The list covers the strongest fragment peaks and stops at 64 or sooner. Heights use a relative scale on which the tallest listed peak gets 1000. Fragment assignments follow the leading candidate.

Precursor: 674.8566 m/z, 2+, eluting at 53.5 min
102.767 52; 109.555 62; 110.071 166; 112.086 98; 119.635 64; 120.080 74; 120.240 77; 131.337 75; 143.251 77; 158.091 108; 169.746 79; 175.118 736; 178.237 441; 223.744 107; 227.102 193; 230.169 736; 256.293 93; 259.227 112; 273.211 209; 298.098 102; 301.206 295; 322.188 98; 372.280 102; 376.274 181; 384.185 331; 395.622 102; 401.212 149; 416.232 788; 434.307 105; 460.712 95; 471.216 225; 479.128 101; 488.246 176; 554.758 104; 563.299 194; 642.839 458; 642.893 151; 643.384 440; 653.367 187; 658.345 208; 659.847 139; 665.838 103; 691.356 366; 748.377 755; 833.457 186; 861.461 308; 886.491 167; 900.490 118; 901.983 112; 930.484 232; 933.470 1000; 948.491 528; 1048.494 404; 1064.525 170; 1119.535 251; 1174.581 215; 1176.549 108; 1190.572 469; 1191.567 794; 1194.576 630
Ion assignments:
175.118  y1
401.212  y3
488.246  y4
658.345  y6
933.470  y8
1048.494  y9
301.206  b1
416.232  b2
563.299  b3
691.356  b4
748.377  b5
861.461  b6
948.491  b7
1174.581  b9
158.091  y1-NH3
384.185  y3-NH3
471.216  y4-NH3
930.484  b7-H2O
273.211  a1
665.838  precursor-H2O++
227.102  internal PE
112.086  immonium R-NH3
120.080  immonium F
230.169  intact tag
First choice: (tmt)-ADFQGISPER (confidence 0.99)
Elemental formula: C56[13C]4H94N15[15N]O19
Calculated mass: 1347.6986 Da
Backbone bonds with an ion: 8 of 9
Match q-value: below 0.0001
Precursor neutral mass: 1347.699 Da
Residues the ladder does not order: P8-E9

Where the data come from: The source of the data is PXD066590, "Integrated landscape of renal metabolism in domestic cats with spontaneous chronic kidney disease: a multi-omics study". The sample was taken from Felis catus. Experimental condition: material: kidney cortex. The peptides come from proteins digested with trypsin. For these measurements the instrument was Orbitrap Fusion Lumos.